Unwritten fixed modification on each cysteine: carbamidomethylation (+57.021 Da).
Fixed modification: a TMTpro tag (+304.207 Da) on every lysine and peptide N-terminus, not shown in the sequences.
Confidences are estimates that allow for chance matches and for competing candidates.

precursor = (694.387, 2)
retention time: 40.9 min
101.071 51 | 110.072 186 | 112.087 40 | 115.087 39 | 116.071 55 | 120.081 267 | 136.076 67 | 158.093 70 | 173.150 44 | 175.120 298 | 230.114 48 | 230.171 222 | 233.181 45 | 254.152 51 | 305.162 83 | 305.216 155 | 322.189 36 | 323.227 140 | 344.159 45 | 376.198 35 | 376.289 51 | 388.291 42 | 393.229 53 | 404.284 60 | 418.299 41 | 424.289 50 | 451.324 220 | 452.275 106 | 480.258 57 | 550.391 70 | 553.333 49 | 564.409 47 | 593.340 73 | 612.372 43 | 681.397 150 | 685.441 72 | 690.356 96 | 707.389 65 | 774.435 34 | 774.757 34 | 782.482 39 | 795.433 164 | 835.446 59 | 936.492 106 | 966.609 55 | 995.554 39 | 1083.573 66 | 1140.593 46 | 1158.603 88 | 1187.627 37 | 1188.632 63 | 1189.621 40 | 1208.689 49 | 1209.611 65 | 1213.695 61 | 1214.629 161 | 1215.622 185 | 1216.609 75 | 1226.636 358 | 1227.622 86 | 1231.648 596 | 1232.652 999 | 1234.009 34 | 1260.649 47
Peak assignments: 175.120 is y1, 322.189 is y2, 393.229 is y3, 480.258 is y4, 593.340 is y5, 707.389 is y6, 835.446 is y7, 936.492 is y8, 553.333 is b2, 681.397 is b3, 795.433 is b4, 995.554 is b6, 158.093 is y1-NH3, 305.162 is y2-NH3, 376.198 is y3-NH3, 690.356 is y6-NH3, 424.289 is a1, 344.159 is internal-TQN, 101.071 is immonium Q, 112.087 is immonium R-NH3, 120.081 is immonium F, 305.216 is whole tag
Possible peptides:
* FTQNLSAFR, high, 99%
Mods: only the fixed ones
Molecular formula: C57[13C]7H99N15[15N]2O17
Share of listed intensity explained: 30%
Backbone bonds with an ion: 8 of 8
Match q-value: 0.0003
Protein: Exportin-7 (Xpo7, Q9EPK7)
Taxon: Mus musculus
Order not shown by the fragments: none

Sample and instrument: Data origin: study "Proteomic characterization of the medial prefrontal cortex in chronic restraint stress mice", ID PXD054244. The sample was obtained from Mus musculus. Recorded for this sample: material: medial prefrontal cortex. Proteolysis: trypsin. The spectra were recorded on Orbitrap Fusion Lumos.